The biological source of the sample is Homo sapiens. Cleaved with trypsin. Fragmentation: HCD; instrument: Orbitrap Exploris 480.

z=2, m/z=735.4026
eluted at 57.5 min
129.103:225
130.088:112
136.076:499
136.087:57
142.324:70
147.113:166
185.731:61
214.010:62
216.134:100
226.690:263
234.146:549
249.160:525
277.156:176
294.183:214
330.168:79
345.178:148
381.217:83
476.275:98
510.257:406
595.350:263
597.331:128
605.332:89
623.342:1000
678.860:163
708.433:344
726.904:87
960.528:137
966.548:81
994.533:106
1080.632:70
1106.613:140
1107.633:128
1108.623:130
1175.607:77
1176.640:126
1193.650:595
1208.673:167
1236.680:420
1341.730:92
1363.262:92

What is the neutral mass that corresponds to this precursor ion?
Multiplying (m/z − 1.00728) by 2 gives a neutral mass of 1468.791 Da.

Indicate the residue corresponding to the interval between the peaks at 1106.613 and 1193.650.
Gap 87.037: serine (S), residue mass 87.032.

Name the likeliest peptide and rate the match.
LYSTIRPYLESK - 99%

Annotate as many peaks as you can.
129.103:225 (y1-H2O)
130.088:112 (y1-NH3)
136.076:499 (Imm-Y)
136.087:57 (unassigned)
142.324:70 (unassigned)
147.113:166 (y1)
185.731:61 (unassigned)
214.010:62 (unassigned)
216.134:100 (y2-H2O)
226.690:263 (unassigned)
234.146:549 (y2)
249.160:525 (a2)
277.156:176 (b2)
294.183:214 (unassigned)
330.168:79 (int(LES))
345.178:148 (y3-H2O)
381.217:83 (unassigned)
476.275:98 (y4)
510.257:406 (unassigned)
595.350:263 (unassigned)
597.331:128 (y10²⁺)
605.332:89 (unassigned)
623.342:1000 (unassigned)
678.860:163 (y11²⁺)
708.433:344 (unassigned)
726.904:87 (p-NH3²⁺)
960.528:137 (unassigned)
966.548:81 (a8)
994.533:106 (b8)
1080.632:70 (unassigned)
1106.613:140 (y9)
1107.633:128 (b9)
1108.623:130 (unassigned)
1175.607:77 (unassigned)
1176.640:126 (y10-NH3)
1193.650:595 (y10)
1208.673:167 (a10)
1236.680:420 (b10)
1341.730:92 (unassigned)
1363.262:92 (unassigned)

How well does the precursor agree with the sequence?
The calculated m/z equals 735.4036; accordingly, the error equals -1.3 ppm.

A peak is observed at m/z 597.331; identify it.
It is y10²⁺ at m/z 597.331: the last 10 residues (STIRPYLESK), charge 2+.